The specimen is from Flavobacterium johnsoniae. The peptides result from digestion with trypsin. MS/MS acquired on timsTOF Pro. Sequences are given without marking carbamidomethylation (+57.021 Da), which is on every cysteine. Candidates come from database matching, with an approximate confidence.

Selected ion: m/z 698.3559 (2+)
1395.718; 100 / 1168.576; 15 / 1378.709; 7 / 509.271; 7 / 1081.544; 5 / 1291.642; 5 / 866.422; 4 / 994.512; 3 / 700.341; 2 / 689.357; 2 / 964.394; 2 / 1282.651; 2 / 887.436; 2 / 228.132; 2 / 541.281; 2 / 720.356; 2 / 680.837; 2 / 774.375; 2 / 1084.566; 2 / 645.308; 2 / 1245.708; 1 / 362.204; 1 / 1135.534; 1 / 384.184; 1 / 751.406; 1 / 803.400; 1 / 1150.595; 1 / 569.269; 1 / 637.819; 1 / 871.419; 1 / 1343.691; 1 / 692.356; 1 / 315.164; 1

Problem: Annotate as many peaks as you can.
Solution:
362.204,y3
509.271,y4
751.406,y6
866.422,y7
994.512,y8
1081.544,y9
541.281,y9++
1168.576,y10
228.132,b2
315.164,b3
645.308,b6
774.375,b7
887.436,b8
1135.534,b10
1150.595,y10-H2O
384.184,b4-H2O
689.357,p-H2O++

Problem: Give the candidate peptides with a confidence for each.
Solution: NLSSKDEIFTNK
Probability: 0.99
Runners-up: none

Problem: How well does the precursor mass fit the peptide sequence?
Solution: Taking 698.3594 as the calculated m/z, the error equals -4.9 ppm.